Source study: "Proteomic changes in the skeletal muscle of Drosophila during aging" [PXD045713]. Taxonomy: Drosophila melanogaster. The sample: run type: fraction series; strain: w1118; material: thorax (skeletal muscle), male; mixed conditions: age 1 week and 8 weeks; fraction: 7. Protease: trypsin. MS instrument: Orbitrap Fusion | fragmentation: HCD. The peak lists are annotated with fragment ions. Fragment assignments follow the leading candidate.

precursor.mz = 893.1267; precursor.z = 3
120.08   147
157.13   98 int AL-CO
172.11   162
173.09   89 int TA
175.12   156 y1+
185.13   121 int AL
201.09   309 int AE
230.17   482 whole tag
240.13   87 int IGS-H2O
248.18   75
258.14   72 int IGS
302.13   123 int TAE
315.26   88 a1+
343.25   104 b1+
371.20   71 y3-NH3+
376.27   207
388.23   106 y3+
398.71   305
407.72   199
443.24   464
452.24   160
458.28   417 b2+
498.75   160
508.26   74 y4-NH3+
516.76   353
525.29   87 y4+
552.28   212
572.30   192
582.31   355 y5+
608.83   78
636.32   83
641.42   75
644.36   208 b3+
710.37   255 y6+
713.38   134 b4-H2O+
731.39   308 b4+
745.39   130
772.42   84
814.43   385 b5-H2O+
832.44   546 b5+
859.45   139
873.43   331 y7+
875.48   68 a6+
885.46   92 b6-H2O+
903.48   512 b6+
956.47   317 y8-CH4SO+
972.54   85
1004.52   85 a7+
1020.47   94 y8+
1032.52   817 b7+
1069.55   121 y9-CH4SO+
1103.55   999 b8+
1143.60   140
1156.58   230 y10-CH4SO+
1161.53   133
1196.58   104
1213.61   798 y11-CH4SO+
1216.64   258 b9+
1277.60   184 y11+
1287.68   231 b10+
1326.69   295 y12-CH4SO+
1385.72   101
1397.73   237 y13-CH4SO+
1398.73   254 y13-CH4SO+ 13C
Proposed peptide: [TMT6plex]-IDWSTAEALAIGSLM[Oxidation]YQGHNVR
Confidence: firm, 99%
Modifications: a TMT 6/10/11-plex tag on the N-terminus and oxidation on M15
Elemental formula: C115[13C]4H186N31[15N]O36S
Error: +1.9 ppm
Bonds covered: 18 of 21
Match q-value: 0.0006
Source protein: Probable 2-oxoadipate dehydrogenase complex component E1 homolog (Oadh, Q9VA02)
Protein positions: 570-591
Observed mass: 2676.358 Da